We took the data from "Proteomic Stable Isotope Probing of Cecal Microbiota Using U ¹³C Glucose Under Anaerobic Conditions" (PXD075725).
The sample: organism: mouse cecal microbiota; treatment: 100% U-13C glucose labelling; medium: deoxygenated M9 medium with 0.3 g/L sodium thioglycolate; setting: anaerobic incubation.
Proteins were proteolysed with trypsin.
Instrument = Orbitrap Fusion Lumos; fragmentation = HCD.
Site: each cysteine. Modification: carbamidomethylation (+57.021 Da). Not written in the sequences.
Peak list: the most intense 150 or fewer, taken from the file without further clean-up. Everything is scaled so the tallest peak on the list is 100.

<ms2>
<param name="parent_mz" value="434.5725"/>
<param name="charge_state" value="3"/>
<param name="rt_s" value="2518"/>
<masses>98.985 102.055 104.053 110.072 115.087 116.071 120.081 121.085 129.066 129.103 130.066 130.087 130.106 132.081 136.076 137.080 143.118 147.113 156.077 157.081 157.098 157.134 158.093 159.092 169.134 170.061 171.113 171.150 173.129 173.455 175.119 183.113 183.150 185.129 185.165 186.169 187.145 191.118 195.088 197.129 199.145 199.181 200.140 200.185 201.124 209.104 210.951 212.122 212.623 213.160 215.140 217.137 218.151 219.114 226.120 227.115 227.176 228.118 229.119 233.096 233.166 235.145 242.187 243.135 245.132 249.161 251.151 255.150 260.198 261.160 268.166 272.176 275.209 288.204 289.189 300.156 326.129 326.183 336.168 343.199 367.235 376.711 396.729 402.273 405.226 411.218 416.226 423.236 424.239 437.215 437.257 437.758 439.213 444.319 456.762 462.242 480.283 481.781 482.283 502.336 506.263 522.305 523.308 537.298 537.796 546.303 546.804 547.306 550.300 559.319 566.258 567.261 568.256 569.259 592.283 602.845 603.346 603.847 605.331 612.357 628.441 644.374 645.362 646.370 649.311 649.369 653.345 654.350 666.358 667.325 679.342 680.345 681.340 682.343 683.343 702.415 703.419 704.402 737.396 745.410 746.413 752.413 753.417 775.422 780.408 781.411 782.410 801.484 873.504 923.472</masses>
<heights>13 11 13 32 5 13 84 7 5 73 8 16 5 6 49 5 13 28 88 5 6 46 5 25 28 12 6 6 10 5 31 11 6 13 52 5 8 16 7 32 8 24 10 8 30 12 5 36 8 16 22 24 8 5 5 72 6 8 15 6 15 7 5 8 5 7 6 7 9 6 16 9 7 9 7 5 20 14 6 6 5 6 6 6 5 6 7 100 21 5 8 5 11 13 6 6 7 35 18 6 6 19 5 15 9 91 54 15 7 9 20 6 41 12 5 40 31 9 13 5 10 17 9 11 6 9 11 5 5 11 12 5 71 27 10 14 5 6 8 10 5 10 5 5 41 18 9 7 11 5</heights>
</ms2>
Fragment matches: 156.077: y1+; 227.115: y2+; 326.183: y3+; 423.236: y4+; 212.122: y4++; 522.305: y5+; 326.129: b3+; 439.213: b4+; 568.256: b5+; 681.340: b6+; 780.408: b7+; 209.104: y2-H2O+; 405.226: y4-H2O+; 411.218: a4+; 653.345: a6+; 752.413: a7+; 268.166: PVA internal; 367.235: VPVA internal; 437.215: GHIE internal; 102.055: E immonium; 104.053: M immonium; 110.072: H immonium; 157.081: y1+ M+1; 212.623: y4++ M+1; 228.118: y2+ M+1; 424.239: y4+ M+1; 523.308: y5+ M+1; 569.259: b5+ M+1; 654.350: a6+ M+1; 682.343: b6+ M+1; 683.343: b6+ M+2; 753.417: a7+ M+1; 781.411: b7+ M+1; 782.410: b7+ M+2
Proposed peptide: MGHIELVVPVAH
Probability correct: 0.99
Modifications: none
Intensity explained: 32%
Cleavages seen: 9 of 11
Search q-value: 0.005
Measured neutral mass: 1300.696 Da
Cleavage: one end was not made by the enzyme